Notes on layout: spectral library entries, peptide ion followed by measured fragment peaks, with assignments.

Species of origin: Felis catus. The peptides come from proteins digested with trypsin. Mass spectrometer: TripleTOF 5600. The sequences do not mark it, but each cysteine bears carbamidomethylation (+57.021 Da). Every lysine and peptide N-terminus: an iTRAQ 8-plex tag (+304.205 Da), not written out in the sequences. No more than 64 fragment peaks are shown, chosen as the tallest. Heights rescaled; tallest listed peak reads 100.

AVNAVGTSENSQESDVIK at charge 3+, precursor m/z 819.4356
139.086 10
141.092 13
147.109 12
149.117 15
171.078 11
203.184 30
205.192 16
213.116 10
216.098 11 int SQ
217.086 13
221.198 30
223.195 8
223.205 14
305.208 14 whole tag
313.131 8
330.697 13
331.125 15 int SEN
345.143 9
376.233 26
376.252 46 b_1
418.158 9 int SENS
424.147 9
442.163 9
447.321 9 a_2
451.314 100 y_1
475.310 49 b_2
558.213 9
563.403 8
564.393 61 y_2
564.418 18
589.332 25
589.359 44 b_3
589.383 15
632.389 16
632.404 14 a_4
659.388 9
660.400 86 b_4
660.432 9
661.422 12
663.463 24 y_3
731.463 15 a_5
759.454 68 b_5
759.486 48
760.444 10
778.513 11
816.469 25
816.493 19 b_6
816.527 12
865.504 26
865.524 27 y_5
899.511 17 b_7-H2O
917.530 20 b_7
976.566 10 y_6-H2O
994.560 13 y_6
994.592 8
1004.589 9
1105.604 10 y_7-NH3
1115.615 8 b_9-H2O
1116.597 8 b_9-NH3
1133.620 14 b_9
1191.546 11
1247.653 22 b_10
1316.671 10 b_11-H2O
1334.698 13 b_11
Confidence: 99%

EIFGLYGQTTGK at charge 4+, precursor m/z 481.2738
103.055 5
112.085 4
129.067 4
130.066 4
130.085 6
136.075 61 immonium Y
139.086 6
143.099 11
143.118 9
145.098 8
145.108 8
147.111 5
149.113 7
153.108 9
157.095 5
163.108 4
185.093 5
186.091 7
201.182 26
201.192 7
203.186 15
205.098 4 int FG
205.190 13
213.090 5
219.186 7
219.199 12
221.196 10
223.194 6
223.206 5
249.163 4
252.099 5
289.144 5
305.213 18 whole tag
318.184 6
349.151 4 int YGQ
406.262 10 a_1
419.234 4
419.262 5
420.240 11
433.245 7
433.265 4
434.254 100 b_1
451.316 31 y_1
474.237 4
490.322 4
501.332 5
508.337 28 y_2
508.362 5
518.326 5
519.333 6
519.348 7 a_2
538.345 5
547.338 39 b_2
609.369 9
609.392 5 y_3
666.412 4 a_3
681.387 6
694.395 4 b_3
694.425 4
710.428 9 y_4
751.418 18
751.439 13 b_4
864.497 7
864.520 6 b_5
Confidence: 99%

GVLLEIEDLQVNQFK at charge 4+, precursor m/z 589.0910
102.056 3
139.088 3
143.106 7
145.107 7
147.111 4
149.119 4
183.115 5
197.131 6
201.125 9
201.185 13
203.186 7
205.191 7
211.111 4
215.141 12
219.195 10
221.195 4
223.202 5
225.125 5
226.086 3
227.066 5
229.119 5
242.149 5 int LQ
243.110 6
243.135 14
245.079 13
305.210 8 whole tag
312.156 3
325.151 3
340.152 8
342.179 4
357.182 5
358.161 19 int IED
362.231 48 b_1
433.304 31 a_2
451.315 48 y_1
460.302 4
461.298 100 b_2
468.203 3
469.195 6
486.221 4
487.205 6
546.385 10 a_3
573.384 3
574.381 97 b_3
598.380 34 y_2
598.407 4
600.276 4
659.464 4
687.457 37 b_4
687.485 10
709.414 7 y_3-NH3
726.445 4 y_3
788.511 3 a_5
805.450 3
816.503 63 b_5
817.534 3
840.480 15 y_4
922.521 4 y_5-NH3
929.569 3
929.592 3 b_6
939.529 4
939.555 3 y_5
1173.636 7
1173.670 7 b_8
Confidence: 99%